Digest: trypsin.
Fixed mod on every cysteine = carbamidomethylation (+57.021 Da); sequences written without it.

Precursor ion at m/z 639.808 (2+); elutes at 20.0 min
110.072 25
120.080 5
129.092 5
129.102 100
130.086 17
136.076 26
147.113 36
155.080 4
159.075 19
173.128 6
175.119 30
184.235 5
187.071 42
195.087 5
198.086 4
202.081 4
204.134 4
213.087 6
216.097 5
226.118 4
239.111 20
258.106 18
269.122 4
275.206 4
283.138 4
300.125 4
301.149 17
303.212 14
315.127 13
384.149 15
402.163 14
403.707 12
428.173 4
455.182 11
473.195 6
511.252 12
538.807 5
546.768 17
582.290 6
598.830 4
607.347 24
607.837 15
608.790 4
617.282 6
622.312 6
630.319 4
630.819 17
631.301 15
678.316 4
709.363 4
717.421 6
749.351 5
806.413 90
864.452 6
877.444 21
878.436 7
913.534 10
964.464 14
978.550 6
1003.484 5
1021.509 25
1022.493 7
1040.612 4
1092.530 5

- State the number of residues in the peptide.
  The peptide is 13 residues long.

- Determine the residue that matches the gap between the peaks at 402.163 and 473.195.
  Spacing 71.032 -> alanine (A), residue mass 71.037.

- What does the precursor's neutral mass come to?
  First m/z − 1.00728, then × 2: 1277.601 Da.

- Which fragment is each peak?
  129.102 = y1-H2O, 806.413 = y7, 187.071 = b2, 147.113 = y1, 1021.509 = y10, 877.444 = y8, 159.075 = a2, 258.106 = b3, 130.086 = y1-NH3, 546.768 = y11++, 384.149 = b5-H2O, 631.301 = prec-NH3++, 303.212 = y2, 964.464 = y9, 402.163 = b5, 315.127 = b4, 511.252 = y10++, 403.707 = y7++, 455.182 = b6-H2O, 582.290 = y12++, 473.195 = b6, 1003.484 = y10-H2O, 120.080 = F immonium, 216.097 = internal-AGS, 1092.530 = y11, 198.086 = internal-AGS-H2O, 709.363 = y6

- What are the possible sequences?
  DAAGSAPSFGDRK
Confidence in the match: near certain, 99%
Alternative assignments: n/a